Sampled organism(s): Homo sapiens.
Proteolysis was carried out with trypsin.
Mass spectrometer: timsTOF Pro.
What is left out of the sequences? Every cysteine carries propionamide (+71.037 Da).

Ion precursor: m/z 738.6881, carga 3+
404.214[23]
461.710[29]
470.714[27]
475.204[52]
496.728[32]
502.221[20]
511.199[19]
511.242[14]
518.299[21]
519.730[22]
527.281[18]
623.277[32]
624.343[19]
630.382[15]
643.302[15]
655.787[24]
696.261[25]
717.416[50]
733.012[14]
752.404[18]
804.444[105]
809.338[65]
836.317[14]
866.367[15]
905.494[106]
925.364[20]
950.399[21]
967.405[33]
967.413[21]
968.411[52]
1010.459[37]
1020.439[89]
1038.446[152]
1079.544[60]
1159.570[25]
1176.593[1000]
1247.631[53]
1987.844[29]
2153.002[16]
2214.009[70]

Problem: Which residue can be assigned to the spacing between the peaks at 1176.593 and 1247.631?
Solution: gap=71.038; residue=alanine (A); residue mass=71.037

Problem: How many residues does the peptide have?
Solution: 20 residues in total.

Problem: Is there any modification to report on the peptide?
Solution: No, none.

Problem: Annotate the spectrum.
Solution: 404.214: y3, 630.382: y5, 717.416: y6, 804.444: y7, 905.494: y8, 1079.544: y9, 1176.593: y10, 1247.631: y11, 623.277: b5, 809.338: b7, 866.367: b8, 967.413: b9, 1038.446: b10, 519.730: b10^2, 1159.570: y10-NH3, 475.204: b9-H2O^2, 1020.439: b10-H2O, 1010.459: a10, 733.012: prec-NH3^3

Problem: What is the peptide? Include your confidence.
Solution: LDEHQGEGTAPCTSSILQEK, firm, 99%

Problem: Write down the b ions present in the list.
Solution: b5, b7, b8, b9 and b10.

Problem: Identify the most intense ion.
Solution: The ion observed at m/z 1176.593 is y10. It represents the last 10 residues (PCTSSILQEK), charge 1+.

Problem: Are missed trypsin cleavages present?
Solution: No, none.

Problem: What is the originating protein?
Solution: Membrane-associated phosphatidylinositol transfer protein 3 (PITPNM3, Q9BZ71), residues 71 to 90.